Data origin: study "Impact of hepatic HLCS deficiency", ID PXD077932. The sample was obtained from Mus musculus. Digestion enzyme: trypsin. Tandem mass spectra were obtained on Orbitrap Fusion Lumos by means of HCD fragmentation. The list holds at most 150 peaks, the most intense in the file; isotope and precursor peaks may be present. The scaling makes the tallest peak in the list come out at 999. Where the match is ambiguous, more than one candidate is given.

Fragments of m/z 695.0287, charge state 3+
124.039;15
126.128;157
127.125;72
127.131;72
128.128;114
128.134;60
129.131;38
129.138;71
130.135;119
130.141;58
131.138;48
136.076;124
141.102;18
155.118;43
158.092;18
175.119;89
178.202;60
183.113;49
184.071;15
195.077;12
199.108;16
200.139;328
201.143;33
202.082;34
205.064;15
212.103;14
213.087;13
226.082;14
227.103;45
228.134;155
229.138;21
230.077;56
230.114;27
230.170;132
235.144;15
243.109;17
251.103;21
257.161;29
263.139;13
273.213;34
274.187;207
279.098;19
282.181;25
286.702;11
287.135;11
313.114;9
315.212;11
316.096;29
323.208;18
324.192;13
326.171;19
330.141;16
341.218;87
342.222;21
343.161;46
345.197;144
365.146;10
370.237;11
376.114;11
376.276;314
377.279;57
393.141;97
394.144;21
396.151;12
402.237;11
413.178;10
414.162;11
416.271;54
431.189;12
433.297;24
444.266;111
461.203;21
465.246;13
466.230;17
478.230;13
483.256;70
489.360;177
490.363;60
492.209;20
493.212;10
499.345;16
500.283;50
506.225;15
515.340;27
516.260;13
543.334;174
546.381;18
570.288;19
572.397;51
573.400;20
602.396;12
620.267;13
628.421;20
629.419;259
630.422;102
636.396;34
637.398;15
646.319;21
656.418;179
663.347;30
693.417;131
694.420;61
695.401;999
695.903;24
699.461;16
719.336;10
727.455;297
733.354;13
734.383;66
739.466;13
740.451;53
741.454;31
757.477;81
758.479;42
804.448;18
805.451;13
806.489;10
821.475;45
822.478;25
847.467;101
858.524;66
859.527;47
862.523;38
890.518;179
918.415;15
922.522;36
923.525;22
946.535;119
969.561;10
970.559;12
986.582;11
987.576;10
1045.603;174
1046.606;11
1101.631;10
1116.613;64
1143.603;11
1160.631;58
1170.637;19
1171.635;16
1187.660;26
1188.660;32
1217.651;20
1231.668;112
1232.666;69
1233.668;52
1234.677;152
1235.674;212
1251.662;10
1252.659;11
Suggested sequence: NLINDYVSNQTQGM[Oxidation]IK[TMT6plex]
How sure: confident, 99%
Elemental formula: C86[13C]4H148N23[15N]O30S | Precursor mass error: +1.2 ppm | Explained intensity: 43% | Bonds covered: 11 of 15 | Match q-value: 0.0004 | From protein: Serine protease inhibitor A3K (Serpina3k, P07759) | Position in protein: 177-192 | Organism: Mus musculus | Precursor neutral mass: 2082.064 Da
Identified fragments: 376.276 = y1 | 489.360 = y2 | 636.396 = y3 | 693.417 = y4 | 821.475 = y5 | 922.522 = y6 | 1251.662 = y9 | 228.134 = b2 | 341.218 = b3 | 570.288 = b5 | 733.354 = b6 | 572.397 = y3-64 | 629.419 = y4-64 | 757.477 = y5-64 | 804.448 = y5-17 | 858.524 = y6-64 | 986.582 = y7-64 | 1187.660 = y9-64 | 323.208 = b3-18 | 324.192 = b3-17 | 200.139 = a2 | 287.135 = internal TQG | 330.141 = internal SNQ | 343.161 = internal IND | 393.141 = internal NDY | 431.189 = internal SNQT | 492.209 = internal NDYV | 506.225 = internal INDY | 136.076 = imm Y | 230.170 = tag ion | 126.128 = tag reporter | 127.125 = tag reporter | 127.131 = tag reporter | 128.128 = tag reporter | 128.134 = tag reporter | 129.131 = tag reporter | 129.138 = tag reporter | 130.135 = tag reporter | 130.141 = tag reporter | 131.138 = tag reporter | 201.143 = a2+i | 229.138 = b2+i | 342.222 = b3+i | 377.279 = y1+i | 394.144 = internal NDY+i | 490.363 = y2+i | 493.212 = internal NDYV+i | 573.400 = y3-64+i | 630.422 = y4-64+i | 637.398 = y3+i | 694.420 = y4+i | 758.479 = y5-64+i | 805.451 = y5-17+i | 822.478 = y5+i | 859.527 = y6-64+i | 923.525 = y6+i | 1188.660 = y9-64+i | 1252.659 = y9+i